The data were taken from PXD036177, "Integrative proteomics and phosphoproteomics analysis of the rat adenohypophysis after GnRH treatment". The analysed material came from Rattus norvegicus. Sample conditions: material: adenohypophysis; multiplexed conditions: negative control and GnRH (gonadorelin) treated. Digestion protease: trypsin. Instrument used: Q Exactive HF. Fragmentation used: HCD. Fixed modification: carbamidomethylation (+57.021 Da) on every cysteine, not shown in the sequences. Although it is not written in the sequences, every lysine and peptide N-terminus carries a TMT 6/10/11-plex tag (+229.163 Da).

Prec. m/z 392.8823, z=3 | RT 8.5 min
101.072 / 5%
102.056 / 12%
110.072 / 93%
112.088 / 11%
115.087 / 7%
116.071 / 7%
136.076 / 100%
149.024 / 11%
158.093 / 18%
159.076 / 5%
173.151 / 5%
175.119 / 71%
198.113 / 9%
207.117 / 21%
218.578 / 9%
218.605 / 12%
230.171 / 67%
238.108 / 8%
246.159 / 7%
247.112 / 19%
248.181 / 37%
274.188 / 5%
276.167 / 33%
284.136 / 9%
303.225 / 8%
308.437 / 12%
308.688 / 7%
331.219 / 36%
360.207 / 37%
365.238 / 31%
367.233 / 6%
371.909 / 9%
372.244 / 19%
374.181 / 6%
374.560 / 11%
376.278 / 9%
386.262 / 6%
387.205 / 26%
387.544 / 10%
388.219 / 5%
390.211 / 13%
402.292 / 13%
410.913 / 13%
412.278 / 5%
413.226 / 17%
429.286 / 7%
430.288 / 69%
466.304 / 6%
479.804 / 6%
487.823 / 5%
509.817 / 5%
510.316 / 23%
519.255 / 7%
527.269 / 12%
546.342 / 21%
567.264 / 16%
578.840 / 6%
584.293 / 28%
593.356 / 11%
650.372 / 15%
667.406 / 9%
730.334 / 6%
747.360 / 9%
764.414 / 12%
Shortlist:
1) TVYGNHTR (confidence 99%)
Molecular formula: C48[13C]4H82N15[15N]O15
Calculated monoisotopic mass: 1175.6250 Da
Mass error: +0.1 ppm
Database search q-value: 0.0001
Protein match: Propionate--CoA ligase (Acss2, A0A8I6GJ11)
Residues: 555-562
Observed mass: 1175.625 Da
Annotated peaks:
136.076	Imm-Y
110.072	Imm-H
175.119	y1
430.288	b2
230.171	intact tag
331.219	b1
276.167	y2
584.293	y5
387.205	parent-NH3 3+
207.117	y3 2+
158.093	y1-NH3
413.226	y3
567.264	y5-NH3
650.372	b4
402.292	a2
527.269	y4
764.414	b5
112.088	Imm-R-NH3
593.356	b3
747.360	y6
284.136	y5-NH3 2+
198.113	y3-H2O 2+
303.225	a1
730.334	y6-NH3
374.181	y6 2+
412.278	b2-H2O